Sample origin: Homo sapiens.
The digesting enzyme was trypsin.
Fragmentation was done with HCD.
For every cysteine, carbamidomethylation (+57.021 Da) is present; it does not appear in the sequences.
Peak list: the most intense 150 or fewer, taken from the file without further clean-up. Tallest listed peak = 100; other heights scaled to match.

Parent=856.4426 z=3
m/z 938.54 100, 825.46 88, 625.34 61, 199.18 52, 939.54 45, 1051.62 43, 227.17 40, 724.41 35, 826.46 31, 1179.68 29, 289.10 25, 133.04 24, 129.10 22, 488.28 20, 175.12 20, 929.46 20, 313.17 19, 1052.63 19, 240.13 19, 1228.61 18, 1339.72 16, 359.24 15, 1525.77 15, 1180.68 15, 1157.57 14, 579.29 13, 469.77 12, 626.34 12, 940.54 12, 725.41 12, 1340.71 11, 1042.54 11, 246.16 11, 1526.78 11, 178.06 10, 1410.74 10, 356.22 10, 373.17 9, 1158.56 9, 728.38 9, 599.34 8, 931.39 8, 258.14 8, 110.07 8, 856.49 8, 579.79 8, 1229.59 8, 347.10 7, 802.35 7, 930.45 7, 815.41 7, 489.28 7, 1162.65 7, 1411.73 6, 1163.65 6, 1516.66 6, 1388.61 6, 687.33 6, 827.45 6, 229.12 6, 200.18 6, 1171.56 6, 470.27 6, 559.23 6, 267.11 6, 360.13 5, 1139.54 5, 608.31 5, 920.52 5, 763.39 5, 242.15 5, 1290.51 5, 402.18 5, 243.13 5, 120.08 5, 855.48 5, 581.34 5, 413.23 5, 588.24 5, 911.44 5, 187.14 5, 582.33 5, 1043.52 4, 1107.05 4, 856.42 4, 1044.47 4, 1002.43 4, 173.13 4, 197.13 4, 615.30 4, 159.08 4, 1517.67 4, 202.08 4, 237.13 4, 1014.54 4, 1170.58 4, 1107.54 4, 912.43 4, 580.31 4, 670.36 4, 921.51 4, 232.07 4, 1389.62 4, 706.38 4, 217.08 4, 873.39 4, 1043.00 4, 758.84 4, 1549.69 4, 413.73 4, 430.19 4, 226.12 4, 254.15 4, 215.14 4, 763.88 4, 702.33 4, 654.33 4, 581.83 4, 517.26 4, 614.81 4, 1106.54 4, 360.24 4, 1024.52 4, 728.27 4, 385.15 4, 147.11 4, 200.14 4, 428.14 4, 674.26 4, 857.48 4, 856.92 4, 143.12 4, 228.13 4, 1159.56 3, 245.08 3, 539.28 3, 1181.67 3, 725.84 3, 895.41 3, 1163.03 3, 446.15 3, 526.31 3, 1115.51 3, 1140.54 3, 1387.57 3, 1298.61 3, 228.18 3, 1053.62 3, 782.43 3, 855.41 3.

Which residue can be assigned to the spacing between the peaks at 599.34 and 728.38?
Gap 129.04: glutamate (E), residue mass 129.04.

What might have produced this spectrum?
#1 ILEKDESNIDACQILTVHELAR - 0.99

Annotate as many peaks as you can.
imm(H) = 110.07; imm(C(cam)) = 133.04; y1 = 175.12; internal-LT-CO = 187.14; internal-LT-H2O = 197.13; a2 = 199.18; internal-NI-CO = 200.14; a2 isotope = 200.18; internal-SN = 202.08; internal-LT = 215.14; internal-ES = 217.08; b2 = 227.17; internal-NI = 228.13; b2 isotope = 228.18; internal-ID = 229.12; internal-AC = 232.07; internal-VH = 237.13; internal-EK-H2O = 240.13; internal-QI = 242.15; internal-LE = 243.13; internal-DE = 245.08; y2 = 246.16; internal-EK = 258.14; internal-HE = 267.11; internal-CQ = 289.10; y5++ = 313.17; internal-DAC = 347.10; b3 = 356.22; y3 = 359.24; internal-ACQ = 360.13; y3 isotope = 360.24; internal-EKD = 373.17; internal-CQI = 402.18; y7++ = 413.23; y7++ isotope = 413.73; internal-SNID = 430.19; internal-DESN = 446.15; y8++ = 469.77; y4-H2O = 470.27; y4 = 488.28; y4 isotope = 489.28; y9++ = 526.31; b10++ = 579.29; b10++ isotope = 579.79; b5 = 599.34; y5-NH3 = 608.31; b11++ = 614.81; y5 = 625.34; y5 isotope = 626.34; y11++ = 670.36; y6 = 724.41; y6 isotope = 725.41; b6 = 728.38; b13++ = 758.84; y13++ = 763.39; b7 = 815.41; y7 = 825.46; y7 isotope = 826.46; b8-H2O = 911.44; b8-NH3 = 912.43; b8 = 929.46; b8 isotope = 930.45; y8 = 938.54; y8 isotope = 939.54; y8 2nd isotope = 940.54; b9 = 1042.54; y9 = 1051.62; y9 isotope = 1052.63; b10 = 1157.57; b10 isotope = 1158.56; b10 2nd isotope = 1159.56; y10-NH3 = 1162.65; y10-NH3 isotope = 1163.65; y10 = 1179.68; y10 isotope = 1180.68; b11 = 1228.61; y11 = 1339.72; y11 isotope = 1340.71; y12 = 1410.74; y13 = 1525.77; y13 isotope = 1526.78

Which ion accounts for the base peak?
At m/z 938.54 the ion is y8, which denotes the last 8 residues (LTVHELAR), charge 1+.

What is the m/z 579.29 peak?
The ion observed at m/z 579.29 is b10++. It represents the first 10 residues (ILEKDESNID), charge 2+.

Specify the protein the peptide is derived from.
Tetratricopeptide repeat protein 21A (TTC21A, Q8NDW8), residues 240 to 261.